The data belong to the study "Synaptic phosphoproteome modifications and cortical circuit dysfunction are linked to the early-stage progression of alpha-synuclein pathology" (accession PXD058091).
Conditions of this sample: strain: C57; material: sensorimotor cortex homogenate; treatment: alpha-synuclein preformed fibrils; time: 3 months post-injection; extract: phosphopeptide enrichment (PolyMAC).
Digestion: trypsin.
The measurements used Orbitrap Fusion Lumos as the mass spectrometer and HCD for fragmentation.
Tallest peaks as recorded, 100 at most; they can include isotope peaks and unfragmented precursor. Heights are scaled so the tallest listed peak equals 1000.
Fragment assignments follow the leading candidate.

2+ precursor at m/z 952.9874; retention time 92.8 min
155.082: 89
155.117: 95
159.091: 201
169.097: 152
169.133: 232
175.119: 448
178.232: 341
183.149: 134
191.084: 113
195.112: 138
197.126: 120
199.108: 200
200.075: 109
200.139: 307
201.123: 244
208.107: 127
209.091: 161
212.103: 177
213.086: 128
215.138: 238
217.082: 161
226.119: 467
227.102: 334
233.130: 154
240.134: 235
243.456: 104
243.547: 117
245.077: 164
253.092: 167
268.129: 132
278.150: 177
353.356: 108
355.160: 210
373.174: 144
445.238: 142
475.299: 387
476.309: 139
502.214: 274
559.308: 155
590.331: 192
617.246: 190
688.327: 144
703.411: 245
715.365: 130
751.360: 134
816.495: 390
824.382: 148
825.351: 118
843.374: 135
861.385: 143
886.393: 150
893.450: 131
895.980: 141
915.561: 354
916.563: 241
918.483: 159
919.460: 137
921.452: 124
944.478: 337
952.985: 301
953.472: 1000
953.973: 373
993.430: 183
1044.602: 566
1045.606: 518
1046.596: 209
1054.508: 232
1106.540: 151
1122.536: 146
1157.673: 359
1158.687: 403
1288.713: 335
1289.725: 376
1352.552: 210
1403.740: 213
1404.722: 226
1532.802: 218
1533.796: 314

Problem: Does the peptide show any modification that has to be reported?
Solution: No, none to report.

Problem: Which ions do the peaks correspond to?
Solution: 175.119: y1 +R, 475.299: y4 +ATK, 590.331: y5 +D, 703.411: y6 +L, 816.495: y7 +L, 915.561: y8 +V, 1044.602: y9 +E, 1532.802: y13, 373.174: b3 +DKE, 502.214: b4 +E, 617.246: b5 +D, 751.360: b13^2, 226.119: b2-H2O, 227.102: b2-NH3, 355.160: b3-H2O, 944.478: precursor-NH3^2, 952.985: precursor^2, 916.563: y8 isotope, 1045.606: y9 isotope, 1533.796: y13 isotope

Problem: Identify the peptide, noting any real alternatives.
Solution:
* DKEEDMLEVLLDATKR 99%

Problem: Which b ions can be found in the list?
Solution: b3, b4, b5 and b13.

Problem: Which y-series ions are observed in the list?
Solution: y1, y4, y5, y6, y7, y8, y9 and y13.

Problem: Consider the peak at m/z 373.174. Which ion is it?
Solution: m/z 373.174, ion b3, the first 3 residues (DKE), charge 1+.

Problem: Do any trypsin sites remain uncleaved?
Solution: Missed after K2 and K15; count 2.